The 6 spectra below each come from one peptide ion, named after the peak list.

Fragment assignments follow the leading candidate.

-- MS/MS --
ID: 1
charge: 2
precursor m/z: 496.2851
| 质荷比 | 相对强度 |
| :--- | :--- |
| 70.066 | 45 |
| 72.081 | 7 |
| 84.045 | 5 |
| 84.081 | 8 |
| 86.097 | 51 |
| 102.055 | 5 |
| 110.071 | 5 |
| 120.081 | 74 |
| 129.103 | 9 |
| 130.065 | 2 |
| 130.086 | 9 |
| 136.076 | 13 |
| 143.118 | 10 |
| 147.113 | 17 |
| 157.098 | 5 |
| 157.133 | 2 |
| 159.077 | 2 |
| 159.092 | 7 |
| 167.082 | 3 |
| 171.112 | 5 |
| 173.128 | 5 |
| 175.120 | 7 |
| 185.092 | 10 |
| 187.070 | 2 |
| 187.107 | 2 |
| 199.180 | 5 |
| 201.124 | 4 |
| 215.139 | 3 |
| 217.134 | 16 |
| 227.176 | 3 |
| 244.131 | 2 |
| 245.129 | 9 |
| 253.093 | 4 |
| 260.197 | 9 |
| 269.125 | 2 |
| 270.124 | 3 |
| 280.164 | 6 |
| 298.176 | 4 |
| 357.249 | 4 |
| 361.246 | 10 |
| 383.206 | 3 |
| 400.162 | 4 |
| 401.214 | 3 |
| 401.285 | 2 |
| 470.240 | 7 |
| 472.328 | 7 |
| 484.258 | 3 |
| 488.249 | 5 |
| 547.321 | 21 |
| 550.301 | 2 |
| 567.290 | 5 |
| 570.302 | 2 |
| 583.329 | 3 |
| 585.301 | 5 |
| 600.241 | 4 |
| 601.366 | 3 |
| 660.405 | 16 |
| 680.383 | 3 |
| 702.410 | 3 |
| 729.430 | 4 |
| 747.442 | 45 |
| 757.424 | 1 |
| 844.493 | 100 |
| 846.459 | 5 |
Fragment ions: 70.066 = imm. P; 84.081 = imm. K-NH3; 86.097 = imm. L/I; 120.081 = imm. F; 129.103 = y1-H2O; 130.086 = y1-NH3; 147.113 = y1; 157.098 = int PS-CO; 159.092 = imm. W; 167.082 = int PS-H2O; 173.128 = int SI-CO; 185.092 = int PS; 201.124 = int SI; 215.139 = int TI; 217.134 = a2; 245.129 = b2; 260.197 = y2; 280.164 = int PSI-H2O; 298.176 = int PSI; 361.246 = y3; 484.258 = int PSIW; 488.249 = int SIWT; 547.321 = y4; 585.301 = int PSIWT; 660.405 = y5; 729.430 = y6-H2O; 747.442 = y6; 844.493 = y7
Matches:
  FPSIWTIK | firm
Formula: C50H74N10O11
Calculated mass: 990.5539 Da
Protein: Glycerophosphocholine acyltransferase 1 (SMACR_04014, A0A8S8ZKQ5)
Species: Sordaria macrospora

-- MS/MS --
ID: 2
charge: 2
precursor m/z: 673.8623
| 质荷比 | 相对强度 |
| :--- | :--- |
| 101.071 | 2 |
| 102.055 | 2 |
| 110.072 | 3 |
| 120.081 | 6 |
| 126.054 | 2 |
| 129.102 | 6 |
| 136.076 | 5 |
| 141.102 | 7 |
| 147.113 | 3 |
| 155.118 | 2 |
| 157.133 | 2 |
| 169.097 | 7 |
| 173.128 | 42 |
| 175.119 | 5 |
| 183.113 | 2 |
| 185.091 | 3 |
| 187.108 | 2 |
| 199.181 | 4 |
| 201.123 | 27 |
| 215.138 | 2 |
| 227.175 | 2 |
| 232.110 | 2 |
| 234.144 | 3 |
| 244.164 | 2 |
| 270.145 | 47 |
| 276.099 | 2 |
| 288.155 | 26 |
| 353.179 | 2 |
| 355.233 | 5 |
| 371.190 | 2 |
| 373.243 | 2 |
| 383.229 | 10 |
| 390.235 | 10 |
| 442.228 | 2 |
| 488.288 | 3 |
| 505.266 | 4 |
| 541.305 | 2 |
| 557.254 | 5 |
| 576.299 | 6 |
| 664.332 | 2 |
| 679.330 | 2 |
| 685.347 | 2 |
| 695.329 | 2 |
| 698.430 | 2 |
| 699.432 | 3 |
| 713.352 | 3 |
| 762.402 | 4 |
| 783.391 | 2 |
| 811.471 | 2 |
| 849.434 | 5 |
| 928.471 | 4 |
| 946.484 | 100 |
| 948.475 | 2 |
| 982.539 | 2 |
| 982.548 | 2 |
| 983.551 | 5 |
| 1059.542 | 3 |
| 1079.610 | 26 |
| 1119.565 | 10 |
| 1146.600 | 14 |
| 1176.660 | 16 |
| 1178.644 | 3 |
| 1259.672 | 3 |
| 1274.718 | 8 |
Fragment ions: 129.102 = y1-H2O; 147.113 = y1; 169.097 = int SV-H2O; 173.128 = a2; 183.113 = b2-H2O; 185.091 = int PS; 187.108 = int SV; 201.123 = b2; 234.144 = y2; 270.145 = b3-H2O; 288.155 = b3; 371.190 = int PSSV; 383.229 = b4-H2O; 390.235 = y4; 442.228 = int PSSVA; 505.266 = y5; 557.254 = int PSSVAD; 576.299 = y6; 762.402 = y8; 849.434 = y9; 928.471 = y10-H2O; 946.484 = y10; 1146.600 = y12
Matches:
  SISIPSSVADGVSK | firm
Formula: C57H99N15O22
Calculated mass: 1345.7089 Da
Protein: GPI transamidase component PIG-S (SMACR_07433, A0A8S8ZIJ8)
Species: Sordaria macrospora

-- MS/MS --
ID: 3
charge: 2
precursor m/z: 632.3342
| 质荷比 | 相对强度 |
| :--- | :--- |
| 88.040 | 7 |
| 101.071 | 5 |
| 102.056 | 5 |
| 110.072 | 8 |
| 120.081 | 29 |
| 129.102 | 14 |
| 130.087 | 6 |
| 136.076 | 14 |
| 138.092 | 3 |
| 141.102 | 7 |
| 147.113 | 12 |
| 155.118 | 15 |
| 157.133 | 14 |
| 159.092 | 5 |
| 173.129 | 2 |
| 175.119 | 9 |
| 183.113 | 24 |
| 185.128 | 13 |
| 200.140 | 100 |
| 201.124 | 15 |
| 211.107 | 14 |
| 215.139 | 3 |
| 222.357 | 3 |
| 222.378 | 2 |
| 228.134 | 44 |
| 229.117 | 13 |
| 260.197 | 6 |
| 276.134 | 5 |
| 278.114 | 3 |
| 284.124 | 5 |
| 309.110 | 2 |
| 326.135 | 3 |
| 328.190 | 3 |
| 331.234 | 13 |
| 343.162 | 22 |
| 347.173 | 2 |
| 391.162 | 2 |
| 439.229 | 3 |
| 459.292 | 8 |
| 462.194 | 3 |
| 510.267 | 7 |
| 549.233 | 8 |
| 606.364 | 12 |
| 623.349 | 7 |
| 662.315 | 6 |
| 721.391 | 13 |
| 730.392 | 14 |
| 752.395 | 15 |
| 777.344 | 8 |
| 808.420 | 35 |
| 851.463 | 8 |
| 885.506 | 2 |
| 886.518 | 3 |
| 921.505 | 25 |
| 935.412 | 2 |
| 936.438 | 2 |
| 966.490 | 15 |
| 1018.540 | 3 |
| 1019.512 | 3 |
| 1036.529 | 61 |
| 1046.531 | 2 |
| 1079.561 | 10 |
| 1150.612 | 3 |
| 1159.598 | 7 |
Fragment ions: 88.040 = imm. D; 101.071 = imm. Q; 120.081 = imm. F; 129.102 = y1-H2O; 130.087 = y1-NH3; 147.113 = y1; 157.133 = int AI-CO; 173.129 = int LS-CO; 183.113 = int LS-H2O; 185.128 = int AI; 200.140 = a2; 201.124 = int LS; 211.107 = b2-NH3; 228.134 = b2; 229.117 = int LD; 260.197 = y2; 276.134 = int FQ; 326.135 = b3-NH3; 331.234 = y3; 343.162 = b3; 347.173 = int FQA; 391.162 = int DFQ; 459.292 = y4; 606.364 = y5; 721.391 = y6; 808.420 = y7; 921.505 = y8; 1019.512 = y9-NH3; 1036.529 = y9
Matches:
  NLDLSDFQAIK | firm
Formula: C56H90N14O19
Calculated mass: 1262.6507 Da
Protein: 3-keto-steroid reductase (SMACR_07919, A0A8S8ZRR4)
Species: Sordaria macrospora

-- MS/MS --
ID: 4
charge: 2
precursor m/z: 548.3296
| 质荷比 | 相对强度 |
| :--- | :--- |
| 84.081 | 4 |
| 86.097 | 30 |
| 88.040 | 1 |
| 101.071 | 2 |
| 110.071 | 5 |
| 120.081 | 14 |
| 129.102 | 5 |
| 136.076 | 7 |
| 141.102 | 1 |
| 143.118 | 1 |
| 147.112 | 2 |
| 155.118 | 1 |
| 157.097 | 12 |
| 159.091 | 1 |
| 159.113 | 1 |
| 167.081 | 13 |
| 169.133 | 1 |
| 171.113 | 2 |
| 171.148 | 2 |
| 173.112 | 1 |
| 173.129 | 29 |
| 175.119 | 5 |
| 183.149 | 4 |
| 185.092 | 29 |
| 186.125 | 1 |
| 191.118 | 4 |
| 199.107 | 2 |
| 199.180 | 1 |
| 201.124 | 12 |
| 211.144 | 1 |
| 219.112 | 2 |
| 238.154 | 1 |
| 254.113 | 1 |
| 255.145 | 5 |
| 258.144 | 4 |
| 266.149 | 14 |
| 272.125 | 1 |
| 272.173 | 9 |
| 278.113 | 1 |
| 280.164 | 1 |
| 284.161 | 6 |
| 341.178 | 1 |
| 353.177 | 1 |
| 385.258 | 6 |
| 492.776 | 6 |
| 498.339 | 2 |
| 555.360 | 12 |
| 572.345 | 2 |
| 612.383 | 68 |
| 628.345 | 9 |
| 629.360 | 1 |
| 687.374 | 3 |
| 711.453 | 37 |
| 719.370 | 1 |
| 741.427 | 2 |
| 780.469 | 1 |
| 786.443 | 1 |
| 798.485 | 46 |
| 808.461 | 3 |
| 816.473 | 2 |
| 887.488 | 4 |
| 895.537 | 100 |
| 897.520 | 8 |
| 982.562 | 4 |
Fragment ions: 86.097 = imm. L/I; 129.102 = int VG-CO; 143.118 = int GL-CO; 157.097 = int VG; 167.081 = int SP-H2O; 171.113 = int GL; 173.129 = a2; 175.119 = y1; 183.149 = int LP-CO; 185.092 = int SP; 201.124 = b2; 211.144 = int LP; 254.113 = int SPS-H2O; 255.145 = y2-NH3; 266.149 = int PSV-H2O; 272.125 = int SPS; 272.173 = y2; 280.164 = b3-H2O; 284.161 = int PSV; 385.258 = y3; 498.339 = y4; 555.360 = y5; 612.383 = y6; 711.453 = y7; 780.469 = y8-H2O; 798.485 = y8; 895.537 = y9; 982.562 = y10
Matches:
  LSPSVGGLLPR | firm
Formula: C49H86N14O14
Calculated mass: 1094.6448 Da
Protein: Uncharacterized protein (SMACR_05894, A0A8S8ZXQ6)
Species: Sordaria macrospora

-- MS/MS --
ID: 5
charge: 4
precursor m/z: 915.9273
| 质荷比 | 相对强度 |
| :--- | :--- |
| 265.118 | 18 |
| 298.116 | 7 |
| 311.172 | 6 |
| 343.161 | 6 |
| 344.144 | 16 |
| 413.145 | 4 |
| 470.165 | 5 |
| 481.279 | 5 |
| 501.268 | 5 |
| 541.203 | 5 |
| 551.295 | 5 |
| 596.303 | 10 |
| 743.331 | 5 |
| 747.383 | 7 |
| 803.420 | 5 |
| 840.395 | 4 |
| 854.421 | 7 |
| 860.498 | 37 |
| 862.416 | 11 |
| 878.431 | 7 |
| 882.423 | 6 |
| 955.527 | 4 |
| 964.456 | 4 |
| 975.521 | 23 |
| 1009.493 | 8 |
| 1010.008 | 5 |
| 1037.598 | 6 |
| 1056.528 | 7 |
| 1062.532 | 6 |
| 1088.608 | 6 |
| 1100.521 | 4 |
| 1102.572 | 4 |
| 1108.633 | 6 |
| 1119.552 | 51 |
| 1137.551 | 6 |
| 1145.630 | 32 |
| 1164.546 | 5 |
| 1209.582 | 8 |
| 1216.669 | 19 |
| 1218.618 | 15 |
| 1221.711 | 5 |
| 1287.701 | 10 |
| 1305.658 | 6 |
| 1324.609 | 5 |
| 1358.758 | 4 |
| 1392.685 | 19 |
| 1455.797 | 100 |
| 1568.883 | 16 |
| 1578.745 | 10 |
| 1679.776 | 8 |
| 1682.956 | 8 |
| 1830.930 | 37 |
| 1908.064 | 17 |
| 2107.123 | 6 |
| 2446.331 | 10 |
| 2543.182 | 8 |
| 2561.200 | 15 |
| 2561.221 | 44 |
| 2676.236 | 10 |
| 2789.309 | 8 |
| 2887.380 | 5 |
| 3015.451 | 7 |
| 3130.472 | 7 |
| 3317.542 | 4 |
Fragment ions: 343.161 = int DGAV; 344.144 = b3; 747.383 = y6; 840.395 = y16++; 854.421 = y23+++; 862.416 = y7; 1062.532 = y9; 1119.552 = y10; 1218.618 = y11; 1305.658 = y12; 1392.685 = y13; 1578.745 = y15; 1679.776 = y16; 2543.182 = y23-H2O; 2561.221 = y23; 2676.236 = y24; 2789.309 = y25; 3317.542 = y30
Matches:
  DVEWDGAVLDPHFSWVQTGESSVGSLDEEDVKK | good
Formula: C161H238N40O58
Calculated mass: 3659.6904 Da
Protein: Uncharacterized protein (SMACR_01691, A0A8S9A144)
Species: Sordaria macrospora

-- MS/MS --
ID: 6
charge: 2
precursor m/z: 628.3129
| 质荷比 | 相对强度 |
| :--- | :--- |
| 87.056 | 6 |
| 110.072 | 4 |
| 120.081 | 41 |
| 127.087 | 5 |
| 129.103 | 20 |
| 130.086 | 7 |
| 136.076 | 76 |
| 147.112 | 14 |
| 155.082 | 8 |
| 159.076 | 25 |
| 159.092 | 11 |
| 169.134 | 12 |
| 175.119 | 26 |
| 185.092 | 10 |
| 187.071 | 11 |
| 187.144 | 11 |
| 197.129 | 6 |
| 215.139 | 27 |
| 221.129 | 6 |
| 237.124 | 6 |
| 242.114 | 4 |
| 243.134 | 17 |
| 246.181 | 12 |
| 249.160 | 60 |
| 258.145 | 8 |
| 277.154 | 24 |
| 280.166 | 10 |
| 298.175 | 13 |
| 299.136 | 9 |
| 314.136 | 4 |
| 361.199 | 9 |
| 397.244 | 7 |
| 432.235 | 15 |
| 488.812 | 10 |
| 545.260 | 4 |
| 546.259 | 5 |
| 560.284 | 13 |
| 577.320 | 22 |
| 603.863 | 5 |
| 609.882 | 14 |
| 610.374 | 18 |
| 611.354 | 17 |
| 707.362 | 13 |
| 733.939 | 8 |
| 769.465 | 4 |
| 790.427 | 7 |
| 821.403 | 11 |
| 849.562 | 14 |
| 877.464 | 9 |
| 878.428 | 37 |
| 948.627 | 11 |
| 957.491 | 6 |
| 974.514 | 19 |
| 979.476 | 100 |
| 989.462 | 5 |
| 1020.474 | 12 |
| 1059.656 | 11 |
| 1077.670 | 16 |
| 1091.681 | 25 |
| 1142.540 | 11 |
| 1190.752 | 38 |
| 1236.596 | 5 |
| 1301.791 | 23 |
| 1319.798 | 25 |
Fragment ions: 87.056 = imm. N; 120.081 = imm. F; 136.076 = imm. Y; 159.076 = int TG; 159.092 = imm. W; 175.119 = y1; 249.160 = a2; 277.154 = b2; 361.199 = y2; 432.235 = y3; 707.362 = y5; 821.403 = y6; 878.428 = y7; 979.476 = y8; 1142.540 = y9
Matches:
  LYTGNFQAWR | firm
Formula: C59H82N16O15
Calculated mass: 1254.6146 Da
Protein: Mitochondrial phosphate carrier protein (SMACR_05179, A0A8S8ZTU2)
Species: Sordaria macrospora

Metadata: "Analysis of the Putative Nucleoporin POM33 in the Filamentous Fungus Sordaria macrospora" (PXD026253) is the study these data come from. Species: Sordaria macrospora. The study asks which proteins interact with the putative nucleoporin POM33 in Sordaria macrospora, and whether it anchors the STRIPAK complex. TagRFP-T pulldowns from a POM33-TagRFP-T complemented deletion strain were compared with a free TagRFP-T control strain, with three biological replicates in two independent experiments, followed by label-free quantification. The digesting enzyme was trypsin. Data acquired on Q Exactive HF. Fragment peaks have been charge-reduced to 1+ wherever their charge could be determined.